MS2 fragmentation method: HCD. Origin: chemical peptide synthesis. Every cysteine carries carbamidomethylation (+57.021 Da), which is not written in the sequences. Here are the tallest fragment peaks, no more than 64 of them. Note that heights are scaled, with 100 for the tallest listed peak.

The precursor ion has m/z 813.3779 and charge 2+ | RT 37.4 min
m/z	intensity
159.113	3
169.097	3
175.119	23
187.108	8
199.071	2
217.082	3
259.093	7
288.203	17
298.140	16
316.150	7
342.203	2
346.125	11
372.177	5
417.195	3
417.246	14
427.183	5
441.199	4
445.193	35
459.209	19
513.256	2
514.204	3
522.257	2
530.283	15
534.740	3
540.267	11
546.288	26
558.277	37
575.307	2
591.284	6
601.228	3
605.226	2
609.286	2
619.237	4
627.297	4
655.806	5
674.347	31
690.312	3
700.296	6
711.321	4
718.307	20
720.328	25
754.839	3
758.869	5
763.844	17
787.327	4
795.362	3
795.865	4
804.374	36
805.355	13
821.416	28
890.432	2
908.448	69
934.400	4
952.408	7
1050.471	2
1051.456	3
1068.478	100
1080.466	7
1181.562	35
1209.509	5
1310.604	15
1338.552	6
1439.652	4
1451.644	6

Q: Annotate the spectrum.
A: 175.119 y1+, 288.203 y2+, 417.246 y3+, 546.288 y4+, 674.347 y5+, 821.416 y6+, 908.448 y7+, 1068.478 y8+, 534.740 y8++, 1181.562 y9+, 591.284 y9++, 1310.604 y10+, 655.806 y10++, 1439.652 y11+, 720.328 y11++, 763.844 y12++, 187.108 b2+, 316.150 b3+, 445.193 b4+, 558.277 b5+, 718.307 b6+, 952.408 b8+, 1080.466 b9+, 1209.509 b10+, 1338.552 b11+, 1451.644 b12+, 890.432 y7-H2O+, 1050.471 y8-H2O+, 1051.456 y8-NH3+, 711.321 y11-H2O++, 754.839 y12-H2O++, 169.097 b2-H2O+, 298.140 b3-H2O+, 427.183 b4-H2O+, 540.267 b5-H2O+, 700.296 b6-H2O+, 787.327 b7-H2O+, 934.400 b8-H2O+, 159.113 a2+, 417.195 a4+, 530.283 a5+, 690.312 a6+, 804.374 parent-H2O++, 199.071 int. SE-H2O, 217.082 int. SE, 259.093 int. EE, 346.125 int. SEE, 372.177 int. EEL, 459.209 int. SEEL

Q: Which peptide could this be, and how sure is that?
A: VSEELCSFQEEIR [secure]